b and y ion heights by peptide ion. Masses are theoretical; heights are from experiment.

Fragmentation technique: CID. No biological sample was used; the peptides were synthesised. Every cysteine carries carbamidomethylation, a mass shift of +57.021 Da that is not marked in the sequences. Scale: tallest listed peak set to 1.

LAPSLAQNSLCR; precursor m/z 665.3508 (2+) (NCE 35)
282.18,"0.002" (b3)
335.15,"0.018" (y2)
369.21,"0.006" (b4)
389.19,"0.001" (y6++)
448.23,"0.014" (y3)
481.25,"0.002" (y8++)
482.30,"0.017" (b5)
524.76,"0.001" (y9++)
535.27,"0.046" (y4)
553.33,"0.027" (b6)
573.29,"1.000" (y10++)
608.81,"0.023" (y11++)
649.31,"0.038" (y5)
681.39,"0.009" (b7)
777.37,"0.042" (y6)
795.44,"0.016" (b8)
848.40,"0.065" (y7)
882.47,"0.005" (b9)
961.49,"0.016" (y8)
995.55,"0.020" (b10)
1048.52,"0.006" (y9)
1145.57,"0.025" (y10)
1155.58,"0.011" (b11)

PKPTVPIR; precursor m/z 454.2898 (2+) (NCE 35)
175.12,"0.016" (y1)
226.15,"0.365" (b2)
262.17,"0.009" (b5++)
288.20,"0.007" (y2)
293.19,"0.001" (y5++)
310.69,"0.007" (b6++)
323.21,"0.018" (b3)
341.72,"0.091" (y6++)
367.23,"0.011" (b7++)
385.26,"0.037" (y3)
405.76,"0.041" (y7++)
424.26,"0.017" (b4)
484.32,"0.003" (y4)
523.32,"0.009" (b5)
585.37,"0.012" (y5)
620.38,"0.003" (b6)
682.42,"1.000" (y6)
733.46,"0.009" (b7)
810.52,"0.002" (y7)

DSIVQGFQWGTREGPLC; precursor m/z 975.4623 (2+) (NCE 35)
292.13,"0.007" (y2)
316.15,"0.051" (b3)
389.19,"0.143" (y3)
415.22,"0.091" (b4)
445.21,"0.008" (y8++)
446.21,"0.172" (y4)
538.25,"0.002" (y9++)
543.28,"0.051" (b5)
575.25,"0.129" (y5)
600.30,"0.039" (b6)
602.28,"0.012" (y10++)
688.34,"0.005" (b12++)
704.33,"0.017" (y12++)
731.35,"0.438" (y6)
747.37,"0.138" (b7)
752.86,"0.010" (b13++)
768.36,"0.155" (y13++)
781.37,"0.053" (b14++)
817.89,"0.190" (y14++)
829.90,"0.110" (b15++)
832.40,"0.263" (y7)
874.43,"0.036" (y15++)
875.43,"0.219" (b8)
889.42,"1.000" (y8)
917.95,"0.030" (y16++)
1061.51,"0.379" (b9)
1075.50,"0.814" (y9)
1118.53,"0.098" (b10)
1203.56,"0.305" (y10)
1219.57,"0.140" (b11)
1350.63,"0.133" (y11)
1375.68,"0.370" (b12)
1407.65,"0.509" (y12)
1504.72,"0.380" (b13)
1535.71,"0.175" (y13)
1561.74,"0.303" (b14)
1634.77,"0.021" (y14)
1658.79,"0.002" (b15)
1771.88,"0.022" (b16)

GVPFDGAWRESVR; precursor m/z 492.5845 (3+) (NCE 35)
157.10,"0.065" (b2)
175.12,"0.007" (y1)
245.63,"0.002" (y4++)
254.15,"0.002" (b3)
274.19,"0.001" (y2)
323.69,"0.001" (y5++)
361.22,"0.010" (y3)
452.24,"0.017" (y7++)
480.75,"0.049" (y8++)
516.25,"0.014" (b5)
538.27,"0.043" (y9++)
573.27,"0.064" (b6)
611.80,"0.045" (y10++)
644.30,"0.003" (b7)
646.36,"0.008" (y5)
651.32,"0.006" (b12++)
660.33,"1.000" (y11++)
960.50,"0.001" (y8)
1075.53,"0.001" (y9)
1202.56,"0.001" (b11)

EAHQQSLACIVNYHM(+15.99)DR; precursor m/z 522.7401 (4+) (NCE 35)
175.12,"0.006" (y1)
192.08,"0.001" (y4+++)
201.09,"0.015" (b2)
219.09,"0.002" (y3++)
246.44,"0.007" (y5+++)
284.45,"0.005" (y6+++)
287.62,"0.005" (y4++)
290.15,"0.005" (y2)
297.64,"0.007" (b5++)
317.48,"0.008" (y7+++)
338.15,"0.008" (b3)
341.15,"0.014" (b6++)
355.17,"0.018" (y8+++)
369.16,"0.015" (y5++)
397.69,"0.093" (b7++)
408.51,"0.092" (y9+++)
426.18,"0.051" (y6++)
432.19,"0.313" (y10+++)
433.21,"0.154" (b8++)
437.18,"0.018" (y3)
466.20,"0.027" (b4)
469.89,"0.049" (y11+++)
475.71,"0.313" (y7++)
498.90,"0.024" (y12+++)
513.23,"0.018" (b9++)
532.25,"0.144" (y8++)
551.26,"0.003" (b14+++)
569.77,"0.017" (b10++)
574.24,"0.016" (y4)
584.27,"0.016" (y14+++)
594.26,"0.020" (b5)
600.27,"0.006" (b15+++)
612.27,"1.000" (y9++)
619.30,"0.010" (b11++)
629.96,"0.012" (y15+++)
638.61,"0.003" (b16+++)
647.79,"0.778" (y10++)
653.64,"0.034" (y16+++)
676.32,"0.012" (b12++)
681.30,"0.020" (b6)
704.33,"0.122" (y11++)
737.30,"0.008" (y5)
747.85,"0.048" (y12++)
794.38,"0.024" (b7)
826.39,"0.002" (b14++)
851.35,"0.011" (y6)
865.42,"0.017" (b8)
875.90,"0.002" (y14++)
944.43,"0.001" (y15++)
950.41,"0.004" (y7)
957.42,"0.001" (b16++)
1025.45,"0.004" (b9)
1063.50,"0.001" (y8)

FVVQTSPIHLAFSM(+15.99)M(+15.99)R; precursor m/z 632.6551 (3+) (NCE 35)
235.10,"0.002" (y3++)
247.14,"0.135" (b2)
278.61,"0.002" (y4++)
322.15,"0.005" (y2)
346.21,"0.053" (b3)
352.15,"0.011" (y5++)
387.67,"0.006" (y6++)
444.21,"0.005" (y7++)
469.19,"0.013" (y3)
474.27,"0.047" (b4)
505.28,"0.019" (b9++)
556.22,"0.042" (y4)
561.82,"0.026" (b10++)
569.28,"0.019" (y9++)
575.32,"0.047" (b5)
597.34,"0.099" (b11++)
617.81,"0.158" (y10++)
661.32,"0.262" (y11++)
662.35,"0.067" (b6)
670.87,"0.012" (b12++)
703.29,"0.104" (y5)
711.85,"0.521" (y12++)
759.40,"0.017" (b7)
774.33,"0.038" (y6)
775.88,"0.446" (y13++)
787.91,"0.009" (b14++)
825.41,"1.000" (y14++)
861.42,"0.004" (b15++)
872.49,"0.006" (b8)
874.94,"0.028" (y15++)
887.41,"0.017" (y7)
1009.55,"0.003" (b9)
1024.47,"0.005" (y8)
1122.63,"0.001" (b10)
1137.55,"0.001" (y9)
1193.67,"0.009" (b11)
1234.61,"0.001" (y10)
1321.64,"0.001" (y11)
1340.74,"0.001" (b12)
1422.69,"0.001" (y12)